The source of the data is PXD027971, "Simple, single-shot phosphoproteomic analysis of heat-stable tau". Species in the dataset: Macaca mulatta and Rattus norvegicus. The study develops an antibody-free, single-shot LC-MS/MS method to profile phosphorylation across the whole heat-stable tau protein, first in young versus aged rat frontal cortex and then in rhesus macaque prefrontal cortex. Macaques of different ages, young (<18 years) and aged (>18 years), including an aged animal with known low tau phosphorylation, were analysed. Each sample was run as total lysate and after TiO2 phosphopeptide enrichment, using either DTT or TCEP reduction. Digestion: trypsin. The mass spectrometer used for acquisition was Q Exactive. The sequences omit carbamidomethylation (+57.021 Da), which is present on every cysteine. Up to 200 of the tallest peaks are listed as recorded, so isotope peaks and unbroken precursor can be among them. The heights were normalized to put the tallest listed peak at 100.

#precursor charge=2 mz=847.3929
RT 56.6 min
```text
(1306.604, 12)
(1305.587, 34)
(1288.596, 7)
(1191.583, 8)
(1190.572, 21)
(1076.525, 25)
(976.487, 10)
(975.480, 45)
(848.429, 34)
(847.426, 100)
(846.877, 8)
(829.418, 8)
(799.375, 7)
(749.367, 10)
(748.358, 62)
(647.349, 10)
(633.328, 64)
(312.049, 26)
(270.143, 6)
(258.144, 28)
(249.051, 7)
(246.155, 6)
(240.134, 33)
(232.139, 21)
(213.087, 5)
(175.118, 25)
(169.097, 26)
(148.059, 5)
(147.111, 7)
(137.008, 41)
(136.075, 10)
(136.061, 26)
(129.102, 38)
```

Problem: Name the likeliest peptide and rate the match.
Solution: VSAMDNTQVDGSASVGR
P(correct): 99%
Not ruled out: none

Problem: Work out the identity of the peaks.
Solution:
b(2)-H2O: 169.097
y(1): 175.118
y(2): 232.139
b(3)-H2O: 240.134
b(3): 258.144
y(7): 633.328
y(8): 748.358
y(8) M+1: 749.367
y(9)-H2O: 829.418
y(10): 975.480
y(10) M+1: 976.487
y(11): 1076.525
y(12): 1190.572
y(12) M+1: 1191.583
y(13): 1305.587